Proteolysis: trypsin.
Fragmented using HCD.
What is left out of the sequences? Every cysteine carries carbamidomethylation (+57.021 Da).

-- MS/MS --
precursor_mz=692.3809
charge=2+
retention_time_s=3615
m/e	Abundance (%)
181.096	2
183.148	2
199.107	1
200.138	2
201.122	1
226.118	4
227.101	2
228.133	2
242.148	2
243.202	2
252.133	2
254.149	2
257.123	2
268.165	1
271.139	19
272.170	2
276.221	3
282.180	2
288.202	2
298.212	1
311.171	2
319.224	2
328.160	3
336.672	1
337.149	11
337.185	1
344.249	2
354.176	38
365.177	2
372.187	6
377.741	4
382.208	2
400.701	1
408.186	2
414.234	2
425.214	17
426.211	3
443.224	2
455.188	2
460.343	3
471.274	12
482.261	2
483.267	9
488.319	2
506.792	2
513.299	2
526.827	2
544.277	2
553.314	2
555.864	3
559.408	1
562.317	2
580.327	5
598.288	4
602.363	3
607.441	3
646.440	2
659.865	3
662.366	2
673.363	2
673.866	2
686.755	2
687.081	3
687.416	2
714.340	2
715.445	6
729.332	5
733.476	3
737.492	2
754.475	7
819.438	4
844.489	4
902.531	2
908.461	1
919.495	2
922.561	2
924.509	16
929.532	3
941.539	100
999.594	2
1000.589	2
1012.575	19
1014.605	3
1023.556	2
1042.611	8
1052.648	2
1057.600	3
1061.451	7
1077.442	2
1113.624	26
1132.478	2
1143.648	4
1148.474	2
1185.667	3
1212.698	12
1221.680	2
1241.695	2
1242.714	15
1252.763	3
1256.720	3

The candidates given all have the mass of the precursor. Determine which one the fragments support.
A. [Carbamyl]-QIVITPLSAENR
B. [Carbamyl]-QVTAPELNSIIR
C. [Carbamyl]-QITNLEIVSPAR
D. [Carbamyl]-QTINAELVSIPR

B, i.e. [Carbamyl]-QVTAPELNSIIR. Compare the matched b and y ions: 1 for A, 14 for B, 1 for C and 2 for D.

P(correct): 0.99
Fragment assignments: 199.107: int(PE-CO), 200.138: int(LN-CO), 201.122: int(VT), 227.101: int(PE), 228.133: int(LN), 271.139: b(2), 288.202: y(2), 354.176: b(3)-H2O, 372.187: b(3), 414.234: y(7)-NH3++, 425.214: b(4)-H2O, 443.224: b(4), 471.274: y(8)++, 488.319: y(4), 506.792: y(9)++, 602.363: y(5), 715.445: y(6), 844.489: y(7), 924.509: y(8)-NH3, 941.539: y(8), 1012.575: y(9), 1113.624: y(10), 1212.698: y(11)